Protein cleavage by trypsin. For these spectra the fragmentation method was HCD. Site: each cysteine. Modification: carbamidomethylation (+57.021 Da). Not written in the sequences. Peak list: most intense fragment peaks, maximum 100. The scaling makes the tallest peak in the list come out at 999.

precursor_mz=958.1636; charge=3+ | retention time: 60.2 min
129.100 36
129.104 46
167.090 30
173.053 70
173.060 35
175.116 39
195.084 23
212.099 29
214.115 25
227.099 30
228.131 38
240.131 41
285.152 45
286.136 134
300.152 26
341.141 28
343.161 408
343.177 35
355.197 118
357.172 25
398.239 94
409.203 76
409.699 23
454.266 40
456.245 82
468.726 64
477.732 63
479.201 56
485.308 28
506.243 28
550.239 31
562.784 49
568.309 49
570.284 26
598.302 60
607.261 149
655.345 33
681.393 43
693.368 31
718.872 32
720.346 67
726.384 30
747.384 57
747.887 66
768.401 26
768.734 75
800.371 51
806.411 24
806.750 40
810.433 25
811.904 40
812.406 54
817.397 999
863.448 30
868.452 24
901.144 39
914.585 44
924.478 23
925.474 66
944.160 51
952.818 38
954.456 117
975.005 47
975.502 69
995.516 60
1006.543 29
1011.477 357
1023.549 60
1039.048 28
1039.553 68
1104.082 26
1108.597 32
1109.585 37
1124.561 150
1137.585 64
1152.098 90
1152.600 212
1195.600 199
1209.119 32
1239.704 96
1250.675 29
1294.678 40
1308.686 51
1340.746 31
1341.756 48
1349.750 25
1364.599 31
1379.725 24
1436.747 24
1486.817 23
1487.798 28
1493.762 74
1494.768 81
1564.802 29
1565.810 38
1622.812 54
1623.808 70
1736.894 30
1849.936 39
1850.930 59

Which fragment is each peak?
ion	m/z
b1	173.053
y1	175.116
b2	286.136
b3	343.161
int(PEK)	355.197
int(LGLN)	398.239
y8(2+)	409.203
int(PEKV)	454.266
b4	456.245
y9-H2O(2+)	468.726
y9(2+)	477.732
y4	479.201
y10(2+)	506.243
y5	550.239
y11(2+)	562.784
int(PEKVN)	568.309
b5	570.284
y12(2+)	598.302
y6	607.261
int(PEKVNI)	681.393
b13(2+)	718.872
y7	720.346
b14(2+)	747.384
b14(2+) iso1	747.887
y8-NH3	800.371
y17(2+)	811.904
y17(2+) iso1	812.406
y8	817.397
y18(2+)	868.452
b8	924.478
y19(2+)	925.474
y9	954.456
y20(2+)	975.005
y20(2+) iso1	975.502
y10	1011.477
b9	1023.549
y21(2+)	1039.048
y21(2+) iso1	1039.553
y11	1124.561
b10	1137.585
y23(2+)	1152.098
y23(2+) iso1	1152.600
y12	1195.600
y24(2+)	1209.119
b11	1250.675
y13	1308.686
b12	1379.725
b13	1436.747
b14	1493.762
b14 iso1	1494.768
b15	1564.802
b15 iso1	1565.810
y17	1622.812
y17 iso1	1623.808
y19	1849.936
y19 iso1	1850.930

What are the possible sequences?
[+43.0058]-ELGLNPEKVNIEGGAIALGHPLGASGCR (very high)

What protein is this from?
Acetyl-CoA acetyltransferase, cytosolic (ACAT2, Q9BWD1), residues 334 to 361.

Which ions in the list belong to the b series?
b1, b2, b3, b4, b5, b8, b9, b10, b11, b12, b13, b14 and b15.